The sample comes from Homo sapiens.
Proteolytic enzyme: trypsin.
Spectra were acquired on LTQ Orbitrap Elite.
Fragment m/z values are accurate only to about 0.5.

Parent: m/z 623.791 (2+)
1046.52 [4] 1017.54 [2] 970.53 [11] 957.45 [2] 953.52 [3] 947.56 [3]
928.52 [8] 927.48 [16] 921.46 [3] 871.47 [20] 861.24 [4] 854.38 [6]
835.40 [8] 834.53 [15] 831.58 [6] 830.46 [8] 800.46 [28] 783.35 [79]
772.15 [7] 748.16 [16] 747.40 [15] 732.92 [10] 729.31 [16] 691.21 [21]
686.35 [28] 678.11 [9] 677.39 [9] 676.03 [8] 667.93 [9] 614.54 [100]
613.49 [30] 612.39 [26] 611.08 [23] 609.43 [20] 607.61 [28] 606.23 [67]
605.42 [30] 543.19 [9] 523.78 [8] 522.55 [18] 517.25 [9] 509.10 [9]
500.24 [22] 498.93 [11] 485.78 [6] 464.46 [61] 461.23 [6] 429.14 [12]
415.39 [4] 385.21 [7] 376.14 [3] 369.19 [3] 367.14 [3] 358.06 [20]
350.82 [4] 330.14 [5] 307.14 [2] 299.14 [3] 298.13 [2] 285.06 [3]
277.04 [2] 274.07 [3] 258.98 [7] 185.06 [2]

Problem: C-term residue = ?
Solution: Arginine, R.

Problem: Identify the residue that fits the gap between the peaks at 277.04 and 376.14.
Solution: The gap comes to 99.10. The residue that fits is valine (V), residue mass 99.07.

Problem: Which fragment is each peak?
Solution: 185.06 y1, 298.13 y2, 385.21 y3, 500.24 y4, 686.35 y5, 800.46 y6, 871.47 y7, 970.53 y8, 485.78 y8(2+), 277.04 b2, 376.14 b3, 747.40 b6, 783.35 y6-NH3, 854.38 y7-NH3, 953.52 y8-NH3, 429.14 b4-H2O, 543.19 b5-H2O, 729.31 b6-H2O, 921.46 a8, 614.54 precursor-H2O(2+)

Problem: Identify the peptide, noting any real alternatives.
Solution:
#1 EM[Oxidation]VANWDSLR[Label:13C(6)15N(4)]	0.99

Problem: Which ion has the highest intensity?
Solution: For m/z 614.54, the assignment is precursor-H2O(2+): the whole peptide after loss of water.

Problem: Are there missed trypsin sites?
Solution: No site was missed.